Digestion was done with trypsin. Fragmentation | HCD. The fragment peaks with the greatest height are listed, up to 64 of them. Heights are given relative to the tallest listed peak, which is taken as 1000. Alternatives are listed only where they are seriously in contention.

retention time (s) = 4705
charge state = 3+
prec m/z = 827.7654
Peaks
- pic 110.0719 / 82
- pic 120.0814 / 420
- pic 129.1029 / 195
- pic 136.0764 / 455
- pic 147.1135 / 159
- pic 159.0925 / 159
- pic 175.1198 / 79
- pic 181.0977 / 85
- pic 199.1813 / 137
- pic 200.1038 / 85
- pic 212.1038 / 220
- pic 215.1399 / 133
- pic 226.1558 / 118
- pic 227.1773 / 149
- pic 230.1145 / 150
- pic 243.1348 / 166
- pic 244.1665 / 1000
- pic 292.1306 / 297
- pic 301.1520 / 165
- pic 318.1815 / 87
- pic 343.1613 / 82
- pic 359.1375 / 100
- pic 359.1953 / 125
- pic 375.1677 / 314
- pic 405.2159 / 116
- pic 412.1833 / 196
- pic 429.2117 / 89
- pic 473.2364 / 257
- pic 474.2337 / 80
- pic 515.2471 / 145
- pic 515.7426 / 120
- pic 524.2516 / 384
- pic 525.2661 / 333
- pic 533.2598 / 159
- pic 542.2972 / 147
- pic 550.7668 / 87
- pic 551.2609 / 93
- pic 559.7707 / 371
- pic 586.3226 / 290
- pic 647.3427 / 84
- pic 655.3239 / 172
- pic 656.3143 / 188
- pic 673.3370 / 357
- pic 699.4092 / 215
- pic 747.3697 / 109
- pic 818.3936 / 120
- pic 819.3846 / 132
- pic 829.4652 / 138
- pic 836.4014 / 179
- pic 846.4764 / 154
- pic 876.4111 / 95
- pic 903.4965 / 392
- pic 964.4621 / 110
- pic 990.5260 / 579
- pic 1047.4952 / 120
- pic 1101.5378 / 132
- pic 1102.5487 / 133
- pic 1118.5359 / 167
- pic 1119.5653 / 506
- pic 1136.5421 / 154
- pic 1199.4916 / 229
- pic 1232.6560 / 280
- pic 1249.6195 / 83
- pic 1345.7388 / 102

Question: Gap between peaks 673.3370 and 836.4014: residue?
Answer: It works out to 163.0644, which fits tyrosine (Y) (residue mass 163.0633).

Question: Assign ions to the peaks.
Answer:
m/z 147.1135: y1 +K
m/z 244.1665: y2 +P
m/z 359.1953: y3 +D
m/z 473.2364: y4 +N
m/z 586.3226: y5 +L
m/z 699.4092: y6 +L
m/z 846.4764: y7 +F
m/z 903.4965: y8 +G
m/z 990.5260: y9 +S
m/z 1119.5653: y10 +E
m/z 1232.6560: y11 +L
m/z 1345.7388: y12 +L
m/z 230.1145: b2 +QT
m/z 301.1520: b3 +A
m/z 429.2117: b4 +Q
m/z 542.2972: b5 +L
m/z 673.3370: b6 +M
m/z 836.4014: b7 +Y
m/z 964.4621: b8 +Q
m/z 1136.5421: b10 +TA
m/z 1249.6195: b11 +L
m/z 129.1029: y1-H2O
m/z 226.1558: y2-H2O
m/z 1102.5487: y10-NH3
m/z 212.1038: b2-H2O
m/z 412.1833: b4-NH3
m/z 525.2661: b5-NH3
m/z 655.3239: b6-H2O
m/z 656.3143: b6-NH3
m/z 818.3936: b7-H2O
m/z 1047.4952: b9-H2O
m/z 1118.5359: b10-H2O
m/z 199.1813: internal LL-CO
m/z 200.1038: internal AQ
m/z 215.1399: internal LE-CO
m/z 227.1773: internal LL
m/z 243.1348: internal LE
m/z 292.1306: internal YQ
m/z 318.1815: internal GFL
m/z 343.1613: internal LND
m/z 405.2159: internal SGFL
m/z 120.0814: F immonium
m/z 136.0764: Y immonium

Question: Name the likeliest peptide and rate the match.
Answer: QTAQLMYQTALLESGFLLNDPK
Probability: 99%

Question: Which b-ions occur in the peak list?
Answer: b2, b3, b4, b5, b6, b7, b8, b10 and b11.

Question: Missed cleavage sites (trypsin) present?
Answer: Missed cleavages: none.

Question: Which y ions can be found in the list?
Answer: y1, y2, y3, y4, y5, y6, y7, y8, y9, y10, y11 and y12.

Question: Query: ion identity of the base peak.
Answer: m/z 244.1665: y2, the last 2 residues (PK), charge 1+.